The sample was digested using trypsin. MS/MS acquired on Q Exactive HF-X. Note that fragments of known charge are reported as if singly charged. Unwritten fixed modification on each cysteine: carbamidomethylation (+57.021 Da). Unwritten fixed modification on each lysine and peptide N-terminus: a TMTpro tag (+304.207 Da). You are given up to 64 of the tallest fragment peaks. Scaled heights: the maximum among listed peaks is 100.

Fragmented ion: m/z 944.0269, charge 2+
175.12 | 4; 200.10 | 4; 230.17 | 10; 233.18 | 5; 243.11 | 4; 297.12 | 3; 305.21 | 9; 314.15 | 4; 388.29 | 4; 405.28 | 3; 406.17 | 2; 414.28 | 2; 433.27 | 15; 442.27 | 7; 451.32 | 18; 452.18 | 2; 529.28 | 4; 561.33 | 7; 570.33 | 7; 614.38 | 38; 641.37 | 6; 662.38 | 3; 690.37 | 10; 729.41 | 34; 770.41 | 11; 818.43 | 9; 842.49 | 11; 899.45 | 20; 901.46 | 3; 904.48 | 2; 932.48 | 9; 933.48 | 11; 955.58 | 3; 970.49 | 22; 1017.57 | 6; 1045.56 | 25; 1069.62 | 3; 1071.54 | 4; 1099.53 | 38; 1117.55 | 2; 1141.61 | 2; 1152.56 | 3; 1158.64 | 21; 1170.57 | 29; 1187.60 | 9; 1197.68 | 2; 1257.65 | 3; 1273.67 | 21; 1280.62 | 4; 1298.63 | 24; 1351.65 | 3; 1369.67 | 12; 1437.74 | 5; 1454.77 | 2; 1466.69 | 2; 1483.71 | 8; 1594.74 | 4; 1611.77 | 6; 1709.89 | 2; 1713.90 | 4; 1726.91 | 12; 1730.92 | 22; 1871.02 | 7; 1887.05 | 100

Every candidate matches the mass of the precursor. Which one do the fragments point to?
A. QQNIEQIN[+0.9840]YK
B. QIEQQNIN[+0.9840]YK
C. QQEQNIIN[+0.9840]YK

Best fit: C

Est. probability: 99%
Fragment assignments: {"whole tag": 305.21, "a1": 405.28, "b1": 433.27, "y1": 451.32, "b2": 561.33, "y2": 614.38, "a3": 662.38, "b3": 690.37, "y3": 729.41, "b4": 818.43, "y4": 842.49, "a5": 904.48, "b5": 932.48, "y5": 955.58, "a6": 1017.57, "b6": 1045.56, "y6": 1069.62, "b7-NH3": 1141.61, "b7": 1158.64, "y7": 1197.68, "b8": 1273.67, "y9-NH3": 1437.74, "y9": 1454.77, "parent": 1887.05}